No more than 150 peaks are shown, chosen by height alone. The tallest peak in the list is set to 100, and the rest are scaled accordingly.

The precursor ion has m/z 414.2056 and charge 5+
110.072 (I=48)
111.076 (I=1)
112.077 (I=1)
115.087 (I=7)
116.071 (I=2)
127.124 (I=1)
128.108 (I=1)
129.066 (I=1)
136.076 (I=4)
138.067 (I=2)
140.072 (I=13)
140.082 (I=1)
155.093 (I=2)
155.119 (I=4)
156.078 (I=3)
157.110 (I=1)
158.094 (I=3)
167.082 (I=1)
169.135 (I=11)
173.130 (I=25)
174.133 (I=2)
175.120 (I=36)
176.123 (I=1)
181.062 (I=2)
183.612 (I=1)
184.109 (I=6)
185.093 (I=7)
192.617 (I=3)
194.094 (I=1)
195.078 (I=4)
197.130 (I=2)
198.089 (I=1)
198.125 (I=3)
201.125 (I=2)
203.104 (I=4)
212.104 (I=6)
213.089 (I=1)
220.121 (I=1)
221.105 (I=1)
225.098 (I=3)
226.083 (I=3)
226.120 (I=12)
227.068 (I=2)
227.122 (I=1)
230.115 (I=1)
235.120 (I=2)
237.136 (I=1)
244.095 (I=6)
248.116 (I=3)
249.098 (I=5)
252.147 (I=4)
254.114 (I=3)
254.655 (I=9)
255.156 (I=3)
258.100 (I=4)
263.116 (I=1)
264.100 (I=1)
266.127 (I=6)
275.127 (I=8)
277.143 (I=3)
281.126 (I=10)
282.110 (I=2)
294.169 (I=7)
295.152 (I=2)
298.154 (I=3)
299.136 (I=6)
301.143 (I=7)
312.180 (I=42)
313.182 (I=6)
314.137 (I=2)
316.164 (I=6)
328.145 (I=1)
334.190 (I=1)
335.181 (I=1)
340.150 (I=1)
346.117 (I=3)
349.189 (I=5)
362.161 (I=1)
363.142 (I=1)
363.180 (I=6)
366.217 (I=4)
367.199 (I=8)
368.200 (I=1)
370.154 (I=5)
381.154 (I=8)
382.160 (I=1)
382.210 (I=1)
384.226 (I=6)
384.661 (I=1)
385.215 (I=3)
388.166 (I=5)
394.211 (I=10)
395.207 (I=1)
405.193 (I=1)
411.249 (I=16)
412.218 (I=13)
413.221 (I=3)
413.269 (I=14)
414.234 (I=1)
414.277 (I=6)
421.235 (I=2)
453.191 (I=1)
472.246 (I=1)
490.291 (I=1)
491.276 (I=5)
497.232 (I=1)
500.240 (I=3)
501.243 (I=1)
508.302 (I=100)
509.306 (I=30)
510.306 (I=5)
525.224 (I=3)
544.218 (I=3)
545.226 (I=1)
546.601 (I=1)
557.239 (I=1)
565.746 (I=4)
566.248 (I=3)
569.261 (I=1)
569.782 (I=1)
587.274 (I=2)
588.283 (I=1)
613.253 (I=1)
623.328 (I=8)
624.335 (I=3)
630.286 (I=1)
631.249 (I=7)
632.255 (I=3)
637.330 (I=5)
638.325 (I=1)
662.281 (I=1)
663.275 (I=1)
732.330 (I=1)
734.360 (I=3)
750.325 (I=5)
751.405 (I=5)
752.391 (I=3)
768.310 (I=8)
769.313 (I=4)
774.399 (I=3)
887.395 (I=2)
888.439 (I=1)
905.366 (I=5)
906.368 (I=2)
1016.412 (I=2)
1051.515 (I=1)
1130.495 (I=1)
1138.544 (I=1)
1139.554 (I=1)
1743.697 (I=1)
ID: QTSIPQHHSYHQDPVHR (0.90)
Calculated mass: 2065.9831 Da; Matched intensity: 64%; From protein: Proline-rich protein 14 (PRR14, Q9BWN1); Residues: 72-88; Taxon: Homo sapiens; Precursor neutral mass: 2065.992 Da
Peak annotations:
110.07 → imm H
111.08 → imm H M+1
136.08 → imm Y
157.11 → y1-H2O
158.09 → y1-NH3
169.14 → internal PV-CO
173.13 → internal SI-CO
174.13 → internal SI-CO M+1
175.12 → y1
176.12 → y1 M+1
197.13 → internal PV
198.13 → internal PQ-CO
201.13 → internal SI
212.10 → b2-H2O
213.09 → b2-NH3
225.10 → internal HS
226.12 → internal PQ
227.12 → internal PQ M+1
230.12 → b2
237.14 → internal VH
244.10 → internal QD
254.66 → y4++
255.16 → y4++ M+1
266.13 → internal QH
275.13 → internal HH
294.17 → y2-H2O
295.15 → y2-NH3
299.14 → b3-H2O
312.18 → y2
313.18 → y2 M+1
334.19 → internal PVH
362.16 → internal HHS
363.18 → internal PQH
370.15 → internal HSY-H2O
381.15 → internal HQD
382.16 → internal HQD M+1
388.17 → internal HSY
411.25 → y3
412.22 → b4-H2O
413.22 → b4-H2O M+1
490.29 → y4-H2O
491.28 → y4-NH3
500.24 → b9-NH3++
508.30 → y4
509.31 → y4 M+1
510.31 → y4 M+2
525.22 → internal HHSY
544.22 → internal YHQD
545.23 → internal YHQD M+1
546.60 → y13+++
569.78 → y9++
587.27 → internal PQHHS
588.28 → internal PQHHS M+1
623.33 → y5
624.34 → y5 M+1
637.33 → b6-H2O
734.36 → y6-NH3
774.40 → b7-H2O
1051.52 → y8
1138.54 → y9

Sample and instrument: Source species: Homo sapiens. The peptides result from digestion with trypsin. Precursors were fragmented using HCD.